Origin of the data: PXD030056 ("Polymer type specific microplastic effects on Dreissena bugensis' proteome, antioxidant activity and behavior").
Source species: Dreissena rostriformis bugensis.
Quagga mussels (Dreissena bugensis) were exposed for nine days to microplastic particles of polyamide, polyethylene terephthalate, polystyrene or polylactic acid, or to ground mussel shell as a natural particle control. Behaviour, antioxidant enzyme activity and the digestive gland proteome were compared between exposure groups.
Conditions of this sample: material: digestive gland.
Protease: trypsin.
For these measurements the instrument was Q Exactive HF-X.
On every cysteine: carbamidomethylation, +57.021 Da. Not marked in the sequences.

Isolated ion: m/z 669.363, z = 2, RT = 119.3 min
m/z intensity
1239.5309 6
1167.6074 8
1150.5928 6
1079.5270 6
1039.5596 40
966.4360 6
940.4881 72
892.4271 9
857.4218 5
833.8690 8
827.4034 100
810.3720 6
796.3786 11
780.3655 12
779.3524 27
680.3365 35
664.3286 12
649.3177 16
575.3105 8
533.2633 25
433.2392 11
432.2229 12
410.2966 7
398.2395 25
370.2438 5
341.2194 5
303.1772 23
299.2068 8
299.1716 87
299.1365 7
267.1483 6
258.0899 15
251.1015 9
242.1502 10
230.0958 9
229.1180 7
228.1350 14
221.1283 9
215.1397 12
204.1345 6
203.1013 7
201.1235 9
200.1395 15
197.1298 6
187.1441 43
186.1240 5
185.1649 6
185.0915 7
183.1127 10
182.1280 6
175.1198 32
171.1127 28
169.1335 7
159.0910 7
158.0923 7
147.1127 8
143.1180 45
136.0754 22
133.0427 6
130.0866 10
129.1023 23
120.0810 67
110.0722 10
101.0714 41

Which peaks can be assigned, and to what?
175.1198  y1 +R
303.1772  y3 +GA
432.2229  y4 +E
533.2633  y5 +T
680.3365  y6 +F
827.4034  y7 +F
940.4881  y8 +I
1039.5596  y9 +V
1167.6074  y10 +Q
171.1127  b2 +GI
299.1716  b3 +Q
398.2395  b4 +V
158.0923  y1-NH3
810.3720  y7-NH3
1150.5928  y10-NH3
575.3105  y10-H2O++
143.1180  a2
370.2438  a4
200.1395  internal QV-CO
228.1350  internal QV
242.1502  internal IQ
341.2194  internal IQV
101.0714  immonium Q
120.0810  immonium F

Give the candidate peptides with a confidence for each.
GIQVIFFTEGAR
ID confidence: 99%

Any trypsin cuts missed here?
None.

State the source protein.
Long-chain-fatty-acid--CoA ligase (DPMN_032530, A0A9D4M575, Dreissena polymorpha), residues 320 to 331.

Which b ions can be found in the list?
b2, b3 and b4.